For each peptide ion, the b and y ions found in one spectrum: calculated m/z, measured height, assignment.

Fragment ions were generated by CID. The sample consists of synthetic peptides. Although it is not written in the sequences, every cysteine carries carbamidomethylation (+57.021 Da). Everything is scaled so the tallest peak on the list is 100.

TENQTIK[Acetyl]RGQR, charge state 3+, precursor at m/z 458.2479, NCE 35
231.098	16.0 <b2>
258.654	2.0 <y4 2+>
343.706	4.0 <y5 2+>
345.140	2.0 <b3>
400.248	7.0 <y6 2+>
429.222	2.0 <b7 2+>
450.772	12.0 <y7 2+>
473.199	2.0 <b4>
514.802	19.0 <y8 2+>
535.783	2.0 <b9 2+>
571.823	100.0 <y9 2+>
574.247	3.0 <b5>
636.344	8.0 <y10 2+>

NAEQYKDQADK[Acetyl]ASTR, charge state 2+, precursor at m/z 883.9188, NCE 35
276.167	3.0 <y2>
315.130	6.0 <b3>
363.199	11.0 <y3>
425.190	2.0 <b7 2+>
434.236	14.0 <y4>
443.188	6.0 <b4>
517.249	2.0 <y9 2+>
581.297	3.0 <y10 2+>
582.252	3.0 <b10 2+>
604.341	96.0 <y5>
606.252	16.0 <b5>
662.828	10.0 <y11 2+>
702.823	2.0 <b12 2+>
719.368	30.0 <y6>
726.857	15.0 <y12 2+>
734.347	3.0 <b6>
746.339	1.0 <b13 2+>
790.405	25.0 <y7>
791.379	31.0 <y13 2+>
796.863	1.0 <b14 2+>
826.897	18.0 <y14 2+>
849.374	33.0 <b7>
918.464	63.0 <y8>
977.432	12.0 <b8>
1033.491	100.0 <y9>
1048.469	8.0 <b9>
1161.586	60.0 <y10>
1163.496	48.0 <b10>
1324.649	38.0 <y11>
1333.602	6.0 <b11>
1404.639	8.0 <b12>
1452.708	6.0 <y12>
1491.671	1.0 <b13>
1581.750	2.0 <y13>
1592.719	3.0 <b14>

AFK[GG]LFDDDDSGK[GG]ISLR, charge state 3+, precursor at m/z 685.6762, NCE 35
244.663	2.0 <y4 2+>
288.203	4.0 <y2>
361.205	3.0 <b5 2+>
365.732	5.0 <y5 2+>
375.235	38.0 <y3>
394.243	6.0 <y6 2+>
418.719	4.0 <b6 2+>
437.759	24.0 <y7 2+>
461.251	42.0 <b3>
488.319	33.0 <y4>
495.272	13.0 <y8 2+>
533.746	5.0 <b8 2+>
552.786	12.0 <y9 2+>
574.335	31.0 <b4>
591.259	7.0 <b9 2+>
634.775	14.0 <b10 2+>
663.286	25.0 <b11 2+>
667.813	100.0 <y11 2+>
721.403	15.0 <b5>
730.457	11.0 <y5>
741.347	48.0 <y12 2+>
784.355	21.0 <b12 2+>
787.478	19.0 <y6>
797.889	96.0 <y13 2+>
836.430	17.0 <b6>
840.897	23.0 <b13 2+>
874.510	10.0 <y7>
884.413	11.0 <b14 2+>
918.958	63.0 <y14 2+>
940.955	4.0 <b15 2+>
951.457	8.0 <b7>
989.537	5.0 <y8>
992.492	5.0 <y15 2+>
1066.484	4.0 <b8>
1104.564	3.0 <y9>
1181.511	7.0 <b9>
1268.543	3.0 <b10>
1325.564	2.0 <b11>

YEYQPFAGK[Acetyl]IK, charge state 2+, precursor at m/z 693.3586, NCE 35
293.113	18.0 <b2>
401.745	1.0 <y7 2+>
456.177	10.0 <b3>
487.324	7.0 <y4>
547.306	9.0 <y9 2+>
558.361	3.0 <y5>
584.235	27.0 <b4>
681.288	1.0 <b5>
705.429	2.0 <y6>
802.482	100.0 <y7>
828.356	2.0 <b6>
899.393	5.0 <b7>
930.541	13.0 <y8>
1093.604	19.0 <y9>
1126.520	2.0 <b9>
1239.604	4.0 <b10>

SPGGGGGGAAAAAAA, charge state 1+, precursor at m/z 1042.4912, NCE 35
470.199	2.0 <b7>
527.221	2.0 <b8>
598.258	7.0 <b9>
669.295	11.0 <b10>
687.342	2.0 <y10>
740.332	22.0 <b11>
801.385	2.0 <y12>
811.369	34.0 <b12>
858.406	16.0 <y13>
882.406	59.0 <b13>
953.444	100.0 <b14>
955.459	4.0 <y14>

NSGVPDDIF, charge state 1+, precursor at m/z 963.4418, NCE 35
358.172	3.0 <b4>
606.277	100.0 <y5>
685.279	5.0 <b7>
705.345	2.0 <y6>
762.367	6.0 <y7>
798.363	38.0 <b8>
849.399	3.0 <y8>

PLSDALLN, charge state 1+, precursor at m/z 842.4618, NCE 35
298.176	7.0 <b3>
359.229	2.0 <y3>
413.203	43.0 <b4>
430.266	1.0 <y4>
484.240	20.0 <b5>
597.324	79.0 <b6>
632.325	2.0 <y6>
710.408	100.0 <b7>

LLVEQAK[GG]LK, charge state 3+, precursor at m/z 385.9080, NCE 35
147.113	3.0 <y1>
227.175	21.0 <b2>
251.671	2.0 <y3 2+>
260.197	11.0 <y2>
287.190	2.0 <y4 2+>
326.244	3.0 <b3>
351.219	3.0 <y5 2+>
415.740	4.0 <y6 2+>
448.764	3.0 <b7 2+>
455.286	5.0 <b4>
465.274	100.0 <y7 2+>
502.335	14.0 <y3>
505.306	1.0 <b8 2+>
521.816	28.0 <y8 2+>
573.372	7.0 <y4>
583.345	7.0 <b5>
654.382	1.0 <b6>
701.430	5.0 <y5>